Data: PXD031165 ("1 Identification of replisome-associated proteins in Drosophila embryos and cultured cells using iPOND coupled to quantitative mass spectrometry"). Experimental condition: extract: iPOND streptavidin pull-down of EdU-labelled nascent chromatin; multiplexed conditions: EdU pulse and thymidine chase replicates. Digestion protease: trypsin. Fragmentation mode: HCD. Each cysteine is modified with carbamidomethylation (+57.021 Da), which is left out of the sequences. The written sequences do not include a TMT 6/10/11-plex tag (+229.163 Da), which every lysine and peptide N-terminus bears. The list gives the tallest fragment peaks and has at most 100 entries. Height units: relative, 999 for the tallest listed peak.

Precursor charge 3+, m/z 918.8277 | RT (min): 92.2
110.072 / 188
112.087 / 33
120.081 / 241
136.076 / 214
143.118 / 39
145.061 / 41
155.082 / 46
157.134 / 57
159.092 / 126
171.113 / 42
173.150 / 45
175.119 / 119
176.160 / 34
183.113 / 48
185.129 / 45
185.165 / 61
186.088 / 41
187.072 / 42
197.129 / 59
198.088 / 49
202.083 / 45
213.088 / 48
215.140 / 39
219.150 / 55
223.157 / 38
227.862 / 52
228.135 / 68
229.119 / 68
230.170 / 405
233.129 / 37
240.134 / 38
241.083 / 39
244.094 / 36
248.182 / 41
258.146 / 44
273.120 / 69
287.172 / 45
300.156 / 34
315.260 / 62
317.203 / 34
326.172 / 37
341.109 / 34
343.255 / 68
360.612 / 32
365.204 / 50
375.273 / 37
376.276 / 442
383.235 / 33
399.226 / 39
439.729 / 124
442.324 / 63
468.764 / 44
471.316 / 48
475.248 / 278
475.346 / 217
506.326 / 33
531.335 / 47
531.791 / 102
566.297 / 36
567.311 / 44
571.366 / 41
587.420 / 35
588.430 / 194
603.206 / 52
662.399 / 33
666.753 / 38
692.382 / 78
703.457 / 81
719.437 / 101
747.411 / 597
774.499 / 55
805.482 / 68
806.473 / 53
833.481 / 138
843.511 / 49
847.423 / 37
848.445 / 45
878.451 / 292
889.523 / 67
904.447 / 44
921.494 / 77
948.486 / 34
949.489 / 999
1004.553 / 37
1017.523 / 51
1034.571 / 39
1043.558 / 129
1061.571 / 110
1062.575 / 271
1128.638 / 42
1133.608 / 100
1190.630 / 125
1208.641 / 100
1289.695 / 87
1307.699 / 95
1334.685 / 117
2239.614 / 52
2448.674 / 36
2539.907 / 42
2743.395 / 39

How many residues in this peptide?
23 residues in total.

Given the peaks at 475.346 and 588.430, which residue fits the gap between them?
The spacing of 113.084 matches leucine or isoleucine (L/I), whose residue mass is 113.084.

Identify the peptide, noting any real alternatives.
STLTDMAIASGGIVFGDDADLVK - 0.99

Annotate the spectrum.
[(120.08, "immonium F"), (143.12, "internal GI-CO"), (145.06, "internal SG"), (157.13, "internal AI-CO"), (171.11, "internal GI"), (185.13, "internal AI"), (187.07, "internal DA"), (197.13, "internal TL-H2O"), (202.08, "internal SGG"), (215.14, "internal TL"), (228.14, "internal GGI"), (229.12, "internal DL"), (230.17, "tag ion"), (273.12, "internal ASGG"), (300.16, "internal ADL"), (317.20, "b1"), (376.28, "y1"), (399.23, "internal ADLV"), (475.35, "y2"), (531.34, "b3"), (588.43, "y3"), (703.46, "y4"), (747.41, "b5"), (774.50, "y5"), (878.45, "b6"), (889.52, "y6"), (921.49, "a7"), (949.49, "b7"), (1004.55, "y7"), (1043.56, "y8-H2O"), (1061.57, "y8"), (1062.58, "b8"), (1133.61, "b9"), (1190.63, "y9-H2O"), (1208.64, "y9"), (1289.70, "y10-H2O"), (1307.70, "y10"), (1334.69, "b12")]

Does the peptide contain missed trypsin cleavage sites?
Count: 0.